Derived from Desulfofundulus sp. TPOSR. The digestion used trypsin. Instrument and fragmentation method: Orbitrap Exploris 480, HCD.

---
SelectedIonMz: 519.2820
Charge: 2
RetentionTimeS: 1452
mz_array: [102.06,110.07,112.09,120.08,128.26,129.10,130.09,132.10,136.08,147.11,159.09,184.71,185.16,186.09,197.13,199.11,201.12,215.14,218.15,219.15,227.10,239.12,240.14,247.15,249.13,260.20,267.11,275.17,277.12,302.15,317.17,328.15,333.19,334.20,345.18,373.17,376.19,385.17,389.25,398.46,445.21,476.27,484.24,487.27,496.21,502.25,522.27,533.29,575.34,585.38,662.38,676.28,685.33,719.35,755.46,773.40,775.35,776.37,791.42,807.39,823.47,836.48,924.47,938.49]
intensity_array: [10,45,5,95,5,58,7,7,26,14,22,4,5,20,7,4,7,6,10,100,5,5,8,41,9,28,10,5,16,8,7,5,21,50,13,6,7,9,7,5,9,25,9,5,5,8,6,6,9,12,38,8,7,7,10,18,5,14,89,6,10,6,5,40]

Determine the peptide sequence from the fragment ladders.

In neutral form, the 2+ precursor at m/z 519.2820 has a mass of 1036.549 Da.

y series | from C-terminus | start H2O + H+ (19.018):
y1 132.10: +113.08 = L/I
y2 260.20: +128.10 = K
y3 389.25: +129.05 = E
y4 476.27: +87.02 = S
y5 575.34: +99.07 = V
y6 662.38: +87.04 = S
y7 791.42: +129.04 = E
y8 938.49: +147.07 = F
Mass difference, last y ion to MH+: 99.07 = V

b series (read from the N-terminus; start 1.007, a proton):
b2 247.15: +246.14 = maybe F + V; order not shown
b3 376.19: +129.04 = E

The sequence assigned to this spectrum is VFESVSEKL, and its computed mass is 1036.544 Da. The ladders do not distinguish L from I.

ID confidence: 0.99
Fragment annotation: 132.10 y1 | 260.20 y2 | 389.25 y3 | 476.27 y4 | 575.34 y5 | 662.38 y6 | 791.42 y7 | 938.49 y8 | 247.15 b2 | 376.19 b3 | 773.40 y7-H2O | 445.21 b4-H2O | 219.15 a2 | 249.13 int(FE-CO) | 277.12 int(FE) | 345.18 int(SEK) | 102.06 Imm-E | 120.08 Imm-F